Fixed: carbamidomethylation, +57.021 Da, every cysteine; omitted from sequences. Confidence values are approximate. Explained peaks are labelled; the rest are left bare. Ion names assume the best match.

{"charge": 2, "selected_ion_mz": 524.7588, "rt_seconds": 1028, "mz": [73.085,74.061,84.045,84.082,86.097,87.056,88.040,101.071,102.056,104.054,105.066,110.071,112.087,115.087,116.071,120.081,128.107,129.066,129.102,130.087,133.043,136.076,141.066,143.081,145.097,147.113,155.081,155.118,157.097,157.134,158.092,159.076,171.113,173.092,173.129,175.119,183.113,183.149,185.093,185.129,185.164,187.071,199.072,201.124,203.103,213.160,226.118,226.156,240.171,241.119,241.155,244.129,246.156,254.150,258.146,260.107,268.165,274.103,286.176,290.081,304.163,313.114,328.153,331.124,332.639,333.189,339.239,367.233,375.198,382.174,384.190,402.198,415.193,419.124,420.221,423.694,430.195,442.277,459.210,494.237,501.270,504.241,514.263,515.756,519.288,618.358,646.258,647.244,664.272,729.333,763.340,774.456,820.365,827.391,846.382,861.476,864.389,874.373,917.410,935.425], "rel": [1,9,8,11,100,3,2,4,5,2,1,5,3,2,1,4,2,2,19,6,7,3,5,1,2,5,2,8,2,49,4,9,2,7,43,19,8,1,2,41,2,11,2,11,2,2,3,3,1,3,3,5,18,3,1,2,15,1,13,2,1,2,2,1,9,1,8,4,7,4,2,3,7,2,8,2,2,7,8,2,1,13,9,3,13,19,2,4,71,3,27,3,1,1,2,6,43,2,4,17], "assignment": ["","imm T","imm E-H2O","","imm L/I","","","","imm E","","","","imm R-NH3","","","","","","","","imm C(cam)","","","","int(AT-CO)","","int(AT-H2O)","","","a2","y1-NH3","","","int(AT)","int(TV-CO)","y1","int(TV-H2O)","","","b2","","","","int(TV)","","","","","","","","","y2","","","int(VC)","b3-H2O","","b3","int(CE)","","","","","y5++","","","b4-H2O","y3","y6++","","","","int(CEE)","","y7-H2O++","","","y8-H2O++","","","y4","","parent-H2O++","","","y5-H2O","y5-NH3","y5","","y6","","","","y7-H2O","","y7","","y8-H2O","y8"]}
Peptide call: LATVCEEAR (99%)
Mods: only the fixed ones; Molecular formula: C42H73N13O16S; Monoisotopic mass: 1047.5019 Da; Share of listed intensity explained: 70%; Bonds covered: 8 of 8; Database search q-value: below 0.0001; Organism: Myxococcus xanthus; Order taken from the database: none

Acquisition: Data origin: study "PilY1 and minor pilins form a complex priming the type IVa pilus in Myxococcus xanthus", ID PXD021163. Taxon: Myxococcus xanthus DK 1622. Digestion of the proteins employed trypsin. Instrument: Q Exactive.